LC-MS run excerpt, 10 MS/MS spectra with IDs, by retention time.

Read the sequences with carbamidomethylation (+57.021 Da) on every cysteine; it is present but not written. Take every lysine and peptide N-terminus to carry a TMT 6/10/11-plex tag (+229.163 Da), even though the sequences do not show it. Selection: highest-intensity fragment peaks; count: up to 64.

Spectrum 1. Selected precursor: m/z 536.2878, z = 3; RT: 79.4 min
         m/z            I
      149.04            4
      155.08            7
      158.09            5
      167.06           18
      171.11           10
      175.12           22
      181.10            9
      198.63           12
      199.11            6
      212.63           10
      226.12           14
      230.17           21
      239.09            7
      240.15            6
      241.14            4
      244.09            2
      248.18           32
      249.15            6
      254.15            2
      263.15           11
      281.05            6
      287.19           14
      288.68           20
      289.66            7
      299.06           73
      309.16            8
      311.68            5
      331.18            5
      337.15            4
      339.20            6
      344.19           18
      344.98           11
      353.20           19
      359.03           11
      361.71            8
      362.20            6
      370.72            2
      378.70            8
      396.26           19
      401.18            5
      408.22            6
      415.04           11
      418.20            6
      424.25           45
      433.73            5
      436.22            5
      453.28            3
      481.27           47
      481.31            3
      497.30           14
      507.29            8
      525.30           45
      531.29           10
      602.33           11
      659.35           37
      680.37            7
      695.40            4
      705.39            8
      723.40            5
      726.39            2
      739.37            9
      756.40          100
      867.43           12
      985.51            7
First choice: GHTPTQPGALNQ[Deamidated]R
ID confidence: probable
Matched intensity: 60% | Backbone bonds with an ion: 11 of 12 | Source protein: Basement membrane-specific heparan sulfate proteoglycan core protein (HSPG2, P98160)
Assigned peaks:
mz,ion
756.40,y7+
525.30,b3+
424.25,b2+
659.35,y6+
175.12,y1+
230.17,tag ion
396.26,a2+
353.20,b5-H2O++
226.12,internal QP
497.30,a3+
287.19,b1+
867.43,y8-NH3+
263.15,b3++
602.33,y5+
212.63,b2++
171.11,internal TP-CO
531.29,y4+
739.37,y7-NH3+
181.10,internal TP-H2O
705.39,b5-H2O+
507.29,b3-H2O+
378.70,y7++
985.51,y9+
155.08,internal PG
199.11,internal TP
418.20,y3+
339.20,internal PGAL
362.20,b5++
401.18,y3-NH3+
723.40,b5+
158.09,y1-NH3+
311.68,b4++
695.40,a5+
244.09,internal NQ[Deamidated]
254.15,b3-H2O++

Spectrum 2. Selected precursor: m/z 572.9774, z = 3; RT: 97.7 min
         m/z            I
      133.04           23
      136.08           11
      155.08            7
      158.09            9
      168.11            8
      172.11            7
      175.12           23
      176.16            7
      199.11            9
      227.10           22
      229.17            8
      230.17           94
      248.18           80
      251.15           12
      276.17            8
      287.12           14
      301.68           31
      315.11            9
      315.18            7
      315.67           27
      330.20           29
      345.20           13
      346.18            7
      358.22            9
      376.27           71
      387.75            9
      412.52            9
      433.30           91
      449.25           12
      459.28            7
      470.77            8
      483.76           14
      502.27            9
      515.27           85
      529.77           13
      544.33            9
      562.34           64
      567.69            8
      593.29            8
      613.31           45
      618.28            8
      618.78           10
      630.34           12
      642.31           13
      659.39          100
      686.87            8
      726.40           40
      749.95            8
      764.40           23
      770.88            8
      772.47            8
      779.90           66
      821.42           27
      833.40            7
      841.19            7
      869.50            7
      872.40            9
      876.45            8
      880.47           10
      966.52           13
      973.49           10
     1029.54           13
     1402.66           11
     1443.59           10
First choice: DRELPGCPEGK as its M+1 isotope
ID confidence: confident
Matched intensity: 53% | Backbone bonds with an ion: 10 of 10 | Source protein: SPARC-related modular calcium-binding protein 1 (SMOC1, Q9H4F8)
Assigned peaks:
mz,ion
659.39,y4+
230.17,tag ion
433.30,y2+
376.27,y1+
562.34,y3+
613.31,b3-NH3+
726.40,b4-NH3+
330.20,y4++
315.67,b3++
133.04,imm C(cam)
227.10,internal PE
345.20,b1+
642.31,b9++
251.15,b2++
449.25,b6++
630.34,b3+
973.49,y7+
880.47,b6-NH3+
315.11,internal PGC
199.11,internal PE-CO
544.33,y3-H2O+
876.45,y6+
155.08,internal PG

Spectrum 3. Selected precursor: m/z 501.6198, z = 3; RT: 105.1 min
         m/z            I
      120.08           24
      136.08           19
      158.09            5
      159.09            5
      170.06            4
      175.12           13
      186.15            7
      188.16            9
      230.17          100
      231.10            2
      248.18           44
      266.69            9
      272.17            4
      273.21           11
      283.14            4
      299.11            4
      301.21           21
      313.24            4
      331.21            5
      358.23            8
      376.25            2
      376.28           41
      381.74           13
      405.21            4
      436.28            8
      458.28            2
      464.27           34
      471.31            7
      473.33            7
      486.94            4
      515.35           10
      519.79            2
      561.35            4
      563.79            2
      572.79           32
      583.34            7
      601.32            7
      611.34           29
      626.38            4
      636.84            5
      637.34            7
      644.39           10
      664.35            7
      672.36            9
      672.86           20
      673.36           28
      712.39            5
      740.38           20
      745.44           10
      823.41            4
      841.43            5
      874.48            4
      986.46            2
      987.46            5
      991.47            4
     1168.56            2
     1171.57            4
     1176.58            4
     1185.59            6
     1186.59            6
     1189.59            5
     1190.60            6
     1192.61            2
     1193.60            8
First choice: AYFETERK as its M+1 isotope
ID confidence: confident
Matched intensity: 56% | Backbone bonds with an ion: 7 of 7 | Source protein: Eukaryotic peptide chain release factor GTP-binding subunit ERF3B (GSPT2, Q8IYD1)
Assigned peaks:
mz,ion
230.17,tag ion
376.28,y1+
464.27,b2+
611.34,b3+
120.08,imm F
301.21,b1+
740.38,b4+
136.08,imm Y
381.74,y4++
273.21,a1+
745.44,y4-NH3+
515.35,y2-NH3+
644.39,y3-NH3+
266.69,y2++
436.28,a2+
583.34,a3+
601.32,y7++
331.21,y3++
712.39,a4+
841.43,b5+
874.48,y5-NH3+
823.41,b5-H2O+
519.79,y6++
563.79,b7++
231.10,internal ET

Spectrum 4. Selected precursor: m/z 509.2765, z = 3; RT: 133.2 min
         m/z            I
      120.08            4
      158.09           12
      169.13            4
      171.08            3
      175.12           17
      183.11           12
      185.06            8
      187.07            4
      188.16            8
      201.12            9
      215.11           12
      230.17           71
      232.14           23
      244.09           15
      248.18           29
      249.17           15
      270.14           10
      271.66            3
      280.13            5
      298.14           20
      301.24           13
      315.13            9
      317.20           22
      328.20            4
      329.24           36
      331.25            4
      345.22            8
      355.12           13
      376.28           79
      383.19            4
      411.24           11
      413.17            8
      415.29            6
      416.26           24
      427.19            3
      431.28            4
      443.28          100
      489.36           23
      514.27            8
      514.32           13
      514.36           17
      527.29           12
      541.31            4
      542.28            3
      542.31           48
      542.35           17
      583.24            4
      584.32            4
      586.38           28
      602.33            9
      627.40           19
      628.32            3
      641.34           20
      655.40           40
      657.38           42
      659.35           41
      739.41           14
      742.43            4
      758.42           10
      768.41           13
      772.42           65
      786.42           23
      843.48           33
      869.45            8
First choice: VNVDE[Dehydrated]VGGEALGR
ID confidence: probable
Matched intensity: 47% | Backbone bonds with an ion: 11 of 12 | Source protein: Hemoglobin subunit beta (HBB, P68871)
Assigned peaks:
mz,ion
443.28,b2+
230.17,tag ion
657.38,b4+
659.35,y7+
329.24,b1+
416.26,y4+
232.14,y2+
641.34,y7-H2O+
542.35,b3+
514.36,a3+
175.12,y1+
244.09,internal GGE
768.41,b5+
301.24,a1+
527.29,y5-H2O+
158.09,y1-NH3+
215.11,y2-NH3+
758.42,y8+
315.13,internal GGEA
602.33,y6+
345.22,y3+
869.45,y9+
415.29,a2+
328.20,y3-NH3+
584.32,y6-H2O+
542.28,y11++

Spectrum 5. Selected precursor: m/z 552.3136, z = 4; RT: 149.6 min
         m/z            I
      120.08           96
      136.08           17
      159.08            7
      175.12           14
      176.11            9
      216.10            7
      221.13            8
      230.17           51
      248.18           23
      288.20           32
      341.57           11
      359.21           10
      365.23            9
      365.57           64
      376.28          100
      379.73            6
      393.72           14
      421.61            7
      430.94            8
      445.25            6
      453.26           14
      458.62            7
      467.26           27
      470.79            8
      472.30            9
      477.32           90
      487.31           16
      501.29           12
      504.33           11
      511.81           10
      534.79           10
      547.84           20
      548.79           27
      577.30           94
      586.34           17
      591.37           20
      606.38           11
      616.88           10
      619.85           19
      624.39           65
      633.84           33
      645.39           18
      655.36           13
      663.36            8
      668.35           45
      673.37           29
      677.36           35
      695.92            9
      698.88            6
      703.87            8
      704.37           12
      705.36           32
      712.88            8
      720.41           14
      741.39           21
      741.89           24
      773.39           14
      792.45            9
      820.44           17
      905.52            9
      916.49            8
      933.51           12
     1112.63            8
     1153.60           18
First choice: RANNTFYGLSAGVFTK as its M+2 isotope
ID confidence: confident
Matched intensity: 59% | Backbone bonds with an ion: 11 of 15 | Source protein: Aldehyde dehydrogenase 1A1 (ALDH1A1, P00352)
Assigned peaks:
mz,ion
376.28,y1+
120.08,imm F
577.30,b8++
477.32,y2+
624.39,y3+
230.17,tag ion
668.35,b10-H2O++
677.36,b10++
633.84,b9++
467.26,b6++
548.79,b7++
741.89,b12++ isotope
741.39,b12++
1153.60,b8+
136.08,imm Y
393.72,b5++
704.37,b11-NH3++
933.51,b6+
606.38,y3-H2O+
905.52,a6+
703.87,b11-H2O++
712.88,b11++
159.08,internal SA
216.10,internal NT

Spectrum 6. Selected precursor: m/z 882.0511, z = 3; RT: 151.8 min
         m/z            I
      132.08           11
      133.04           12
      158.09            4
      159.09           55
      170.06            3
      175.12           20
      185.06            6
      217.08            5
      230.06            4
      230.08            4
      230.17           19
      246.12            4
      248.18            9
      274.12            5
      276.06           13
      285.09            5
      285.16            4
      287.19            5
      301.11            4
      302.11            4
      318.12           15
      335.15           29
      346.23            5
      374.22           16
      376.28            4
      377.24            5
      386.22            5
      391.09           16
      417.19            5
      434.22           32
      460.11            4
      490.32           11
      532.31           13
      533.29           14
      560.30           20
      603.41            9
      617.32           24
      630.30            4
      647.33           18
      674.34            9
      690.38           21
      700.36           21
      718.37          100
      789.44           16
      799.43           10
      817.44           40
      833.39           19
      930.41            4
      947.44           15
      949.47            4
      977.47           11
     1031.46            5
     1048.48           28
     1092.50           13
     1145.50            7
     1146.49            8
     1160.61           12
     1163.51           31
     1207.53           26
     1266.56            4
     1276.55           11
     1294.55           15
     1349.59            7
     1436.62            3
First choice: GSWGTVCDDSWDTNDANVVCR as its M+1 isotope
ID confidence: probable
Matched intensity: 88% | Backbone bonds with an ion: 19 of 20 | Source protein: Scavenger receptor cysteine-rich domain-containing protein DMBT1 (DMBT1, Q9UGM3)
Assigned peaks:
mz,ion
718.37,b5+
159.09,imm W
817.44,b6+
434.22,y3+
1163.51,y10+
335.15,y2+
1048.48,y9+
1207.53,b9+
617.32,b4+
700.36,b5-H2O+
690.38,a5+
560.30,b3+
175.12,y1+
833.39,y7+
230.17,tag ion
647.33,y5+
374.22,b2+
789.44,a6+
391.09,internal CDD
947.44,y8+
318.12,y2-NH3+
1294.55,b10+
533.29,y4+
1092.50,b8+
276.06,internal CD
532.31,a3+
133.04,imm C(cam)
977.47,b7+
1276.55,b10-H2O+
799.43,b6-H2O+
1146.49,y10-NH3+
1349.59,y11+
1145.50,y10-H2O+
274.12,internal SW
287.19,b1+
1031.46,y9-NH3+
217.08,internal DT
346.23,a2+
246.12,internal SW-CO
301.11,internal NDA
158.09,y1-NH3+
302.11,internal WD
949.47,a7+
1266.56,a10+
230.08,internal ND
930.41,y8-NH3+
285.16,internal ANV
630.30,y5-NH3+
1436.62,y12+

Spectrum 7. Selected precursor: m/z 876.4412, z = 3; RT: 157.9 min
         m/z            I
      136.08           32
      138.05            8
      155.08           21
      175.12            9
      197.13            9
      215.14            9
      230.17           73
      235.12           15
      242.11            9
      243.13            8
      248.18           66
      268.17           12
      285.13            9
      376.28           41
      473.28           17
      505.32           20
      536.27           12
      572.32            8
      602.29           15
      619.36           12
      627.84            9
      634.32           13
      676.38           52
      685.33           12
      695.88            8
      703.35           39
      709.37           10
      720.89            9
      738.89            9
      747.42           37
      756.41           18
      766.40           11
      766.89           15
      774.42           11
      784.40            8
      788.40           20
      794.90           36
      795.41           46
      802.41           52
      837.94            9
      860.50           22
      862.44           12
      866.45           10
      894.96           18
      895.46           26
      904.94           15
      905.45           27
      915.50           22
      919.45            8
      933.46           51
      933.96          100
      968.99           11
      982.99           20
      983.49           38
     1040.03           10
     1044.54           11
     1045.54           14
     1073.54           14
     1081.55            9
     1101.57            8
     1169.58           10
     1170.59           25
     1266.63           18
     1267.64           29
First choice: NEETVLEGQEPPHFWEALGGR as its M+3 isotope
ID confidence: confident
Matched intensity: 28% | Backbone bonds with an ion: 10 of 20 | Source protein: Villin-like protein (VILL, O15195)
Assigned peaks:
mz,ion
230.17,tag ion
802.41,b5+
703.35,b4+
1267.64,y11+ isotope
1170.59,y10+ isotope
915.50,b6+
788.40,y7+
1266.63,y11+
473.28,y5+
1045.54,b7+ isotope
685.33,b4-H2O+
1044.54,b7+
774.42,a5+
1169.58,y10+
175.12,y1+
1101.57,b8+
784.40,b5-H2O+

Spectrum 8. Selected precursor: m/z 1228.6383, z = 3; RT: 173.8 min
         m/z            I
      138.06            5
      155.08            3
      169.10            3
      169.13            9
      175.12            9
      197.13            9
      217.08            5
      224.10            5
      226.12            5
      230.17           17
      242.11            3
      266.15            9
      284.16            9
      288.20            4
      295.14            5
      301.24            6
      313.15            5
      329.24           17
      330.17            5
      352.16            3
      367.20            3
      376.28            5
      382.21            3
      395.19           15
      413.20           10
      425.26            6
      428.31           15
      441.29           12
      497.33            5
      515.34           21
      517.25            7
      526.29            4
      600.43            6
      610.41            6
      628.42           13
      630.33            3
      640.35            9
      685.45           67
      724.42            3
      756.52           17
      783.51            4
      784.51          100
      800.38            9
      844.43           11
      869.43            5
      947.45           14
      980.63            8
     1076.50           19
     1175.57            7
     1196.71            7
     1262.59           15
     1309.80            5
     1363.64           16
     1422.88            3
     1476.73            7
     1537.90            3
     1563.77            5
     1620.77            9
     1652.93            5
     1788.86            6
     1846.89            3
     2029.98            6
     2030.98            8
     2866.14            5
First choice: VVSIGVPVSELLDDPSGPAGSLTSVEFCGGTHLR as its M+2 isotope
ID confidence: confident
Matched intensity: 85% | Backbone bonds with an ion: 26 of 33 | Source protein: Alanine--tRNA ligase, cytoplasmic (AARS1, P49588)
Assigned peaks:
mz,ion
784.51,b6+
685.45,b5+
515.34,b3+
1076.50,y9+
329.24,b1+
230.17,tag ion
756.52,a6+
1363.64,y12+
428.31,b2+
1262.59,y11+
947.45,y8+
628.42,b4+
413.20,internal PVSE
800.38,y7+
266.15,internal PVS-H2O
1620.77,y15+
640.35,y6+
175.12,y1+
197.13,internal VP
169.13,internal VP-CO
284.16,internal PVS
2030.98,y20+ isotope
980.63,b8+
1175.57,y10+
1476.73,y13+
1196.71,b10+
301.24,a1+
425.26,y3+
1788.86,y17+
2029.98,y20+
600.43,a4+
610.41,b4-H2O+
1652.93,b14+
330.17,internal SEL
1563.77,y14+
226.12,internal GPA
313.15,internal SGPA
217.08,internal SE
224.10,internal PSG-H2O
1309.80,b11+
497.33,b3-H2O+
288.20,y2+
526.29,internal PVSEL
169.10,internal PA
1422.88,b12+
242.11,internal PSG
1537.90,b13+
155.08,internal GP

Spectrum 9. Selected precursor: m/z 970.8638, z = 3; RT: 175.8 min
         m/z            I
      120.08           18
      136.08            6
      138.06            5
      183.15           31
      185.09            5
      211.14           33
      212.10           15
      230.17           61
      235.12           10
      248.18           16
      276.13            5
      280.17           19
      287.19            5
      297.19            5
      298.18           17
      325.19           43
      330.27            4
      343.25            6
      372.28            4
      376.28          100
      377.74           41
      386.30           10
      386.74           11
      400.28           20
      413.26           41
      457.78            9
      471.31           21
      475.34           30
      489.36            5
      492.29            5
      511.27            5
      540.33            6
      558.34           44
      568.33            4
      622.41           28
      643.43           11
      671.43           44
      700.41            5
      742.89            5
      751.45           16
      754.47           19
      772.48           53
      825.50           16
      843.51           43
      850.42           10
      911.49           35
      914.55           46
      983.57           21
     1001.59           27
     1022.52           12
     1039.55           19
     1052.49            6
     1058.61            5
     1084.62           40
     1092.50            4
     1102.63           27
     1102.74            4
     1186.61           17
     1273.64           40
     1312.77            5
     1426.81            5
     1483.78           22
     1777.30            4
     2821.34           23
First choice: GIASLTAASTPLNPLSFQCEFVK as its M+1 isotope
ID confidence: probable
Matched intensity: 80% | Backbone bonds with an ion: 20 of 22 | Source protein: Integrator complex subunit 7 (INTS7, Q9NVH2)
Assigned peaks:
mz,ion
376.28,y1+
230.17,tag ion
772.48,b6+
914.55,b8+
671.43,b5+
558.34,b4+
843.51,b7+
325.19,internal PLN
1084.62,b10-H2O+
1273.64,y8+
911.49,y5+
211.14,internal PL
183.15,internal PL-CO
475.34,y2+
622.41,y3+
1102.63,b10+
1001.59,b9+
1483.78,y10+
471.31,b3+
983.57,b9-H2O+
400.28,b2+
280.17,internal PLS-H2O
1039.55,y6+
754.47,b6-H2O+
120.08,imm F
298.18,internal PLS
1186.61,y7+
825.50,b7-H2O+
751.45,y4+
212.10,internal NP
1022.52,y6-NH3+
643.43,a5+
540.33,b4-H2O+
1426.81,b13+
1312.77,b12+
276.13,internal FQ
287.19,b1+
511.27,y6-H2O++
372.28,a2+

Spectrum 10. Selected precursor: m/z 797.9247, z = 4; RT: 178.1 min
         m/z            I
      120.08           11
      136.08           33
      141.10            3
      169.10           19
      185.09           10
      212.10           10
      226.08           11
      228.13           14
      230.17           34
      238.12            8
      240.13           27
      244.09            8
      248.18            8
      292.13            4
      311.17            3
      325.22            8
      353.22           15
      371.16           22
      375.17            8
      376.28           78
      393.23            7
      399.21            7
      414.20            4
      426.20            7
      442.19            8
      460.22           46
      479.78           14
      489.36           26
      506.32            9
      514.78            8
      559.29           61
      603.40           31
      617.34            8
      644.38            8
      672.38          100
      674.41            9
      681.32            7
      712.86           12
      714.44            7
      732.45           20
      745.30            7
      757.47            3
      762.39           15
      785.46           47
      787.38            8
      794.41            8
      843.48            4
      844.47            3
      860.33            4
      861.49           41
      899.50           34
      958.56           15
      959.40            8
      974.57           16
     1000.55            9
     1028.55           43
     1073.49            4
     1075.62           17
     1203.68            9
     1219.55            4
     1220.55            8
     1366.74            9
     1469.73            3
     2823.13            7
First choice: DDVILNEPSADAPAALYQTIEENIK as its M+1 isotope
ID confidence: confident
Matched intensity: 78% | Backbone bonds with an ion: 16 of 24 | Source protein: Integral membrane protein 2B (ITM2B, Q9Y287)
Assigned peaks:
mz,ion
672.38,b4+
376.28,y1+
559.29,b3+
785.46,b5+
460.22,b2+
1028.55,b7+
861.49,y5+
230.17,tag ion
899.50,b6+
136.08,imm Y
603.40,y3+
240.13,internal APA
489.36,y2+
371.16,internal PSAD
732.45,y4+
169.10,internal AP
1075.62,y7+
974.57,y6+
353.22,internal PAAL
228.13,internal LN
226.08,internal NE-H2O
185.09,internal PS
1000.55,a7+
1366.74,y9+
1203.68,y8+
244.09,internal NE
644.38,a4+
442.19,internal PSADA
714.44,y4-H2O+
292.13,internal YQ
843.48,y5-H2O+
141.10,internal AP-CO
757.47,a5+
1469.73,b12+
844.47,y5-NH3+
311.17,internal APAA

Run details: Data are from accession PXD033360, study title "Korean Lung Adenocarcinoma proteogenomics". The sample was sourced from Homo sapiens. Conditions of this sample: material: lung tissue; clinical group: never-smoker lung adenocarcinoma without EGFR or ALK alteration; extract: tryptic peptides, high-pH reversed-phase fraction, global proteome; fraction: 21. The peptides result from digestion with trypsin. Setup: Q Exactive, HCD.